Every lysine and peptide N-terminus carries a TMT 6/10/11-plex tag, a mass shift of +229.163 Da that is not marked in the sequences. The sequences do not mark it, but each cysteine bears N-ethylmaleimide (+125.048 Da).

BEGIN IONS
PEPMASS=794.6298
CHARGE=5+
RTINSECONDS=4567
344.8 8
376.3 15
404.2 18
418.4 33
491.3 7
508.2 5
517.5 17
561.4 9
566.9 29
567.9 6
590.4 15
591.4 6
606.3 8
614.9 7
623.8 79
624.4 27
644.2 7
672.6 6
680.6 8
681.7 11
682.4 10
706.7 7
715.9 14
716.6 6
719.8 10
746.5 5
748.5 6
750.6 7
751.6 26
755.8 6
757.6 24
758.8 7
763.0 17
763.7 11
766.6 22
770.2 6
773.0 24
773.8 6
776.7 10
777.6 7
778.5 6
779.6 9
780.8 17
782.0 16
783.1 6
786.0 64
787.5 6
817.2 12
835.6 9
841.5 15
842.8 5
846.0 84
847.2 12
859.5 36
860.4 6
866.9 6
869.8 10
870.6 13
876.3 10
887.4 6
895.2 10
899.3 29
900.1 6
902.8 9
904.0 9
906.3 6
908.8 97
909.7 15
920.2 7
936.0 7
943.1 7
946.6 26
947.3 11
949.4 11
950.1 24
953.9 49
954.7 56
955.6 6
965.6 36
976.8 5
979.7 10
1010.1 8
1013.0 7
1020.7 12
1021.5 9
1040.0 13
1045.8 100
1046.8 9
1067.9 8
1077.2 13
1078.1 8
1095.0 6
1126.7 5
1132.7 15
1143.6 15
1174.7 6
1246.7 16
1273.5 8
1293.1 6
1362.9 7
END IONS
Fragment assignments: no ion series assigned
Interpretation: no confident match

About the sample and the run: The analysed material came from Mus musculus. Digestion: trypsin. Mass spectrometer: LTQ Orbitrap Velos. Fragmentation method: CID. Fragments were measured at unit resolution, so match them within 0.5 m/z.